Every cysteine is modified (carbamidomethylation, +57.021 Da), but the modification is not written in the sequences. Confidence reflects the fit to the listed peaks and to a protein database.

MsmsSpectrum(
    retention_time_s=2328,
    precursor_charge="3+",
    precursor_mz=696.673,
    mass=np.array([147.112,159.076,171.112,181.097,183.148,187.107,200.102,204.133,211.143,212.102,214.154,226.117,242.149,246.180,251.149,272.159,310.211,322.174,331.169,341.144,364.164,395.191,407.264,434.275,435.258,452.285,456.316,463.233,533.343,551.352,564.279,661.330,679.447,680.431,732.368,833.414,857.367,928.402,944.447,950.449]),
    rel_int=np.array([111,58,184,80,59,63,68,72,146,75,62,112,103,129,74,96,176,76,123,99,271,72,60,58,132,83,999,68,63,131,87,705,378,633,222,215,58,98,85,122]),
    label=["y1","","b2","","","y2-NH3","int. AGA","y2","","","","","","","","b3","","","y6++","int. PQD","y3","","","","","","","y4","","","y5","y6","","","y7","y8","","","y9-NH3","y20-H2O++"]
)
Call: VATPQDAGATGSAQTAPTVCGK (90%)
Modifications: only the fixed ones; Formula: C85H142N26O33S; Matched intensity: 40%; Cleavages seen: 10 of 21; Organism: Sparus aurata

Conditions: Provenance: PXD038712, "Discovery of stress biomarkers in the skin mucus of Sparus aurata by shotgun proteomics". Sampled organism(s): Sparus aurata. Sample details: material: skin mucus; treatment: hypoxia. Protease: trypsin. Spectrometer: Q Exactive.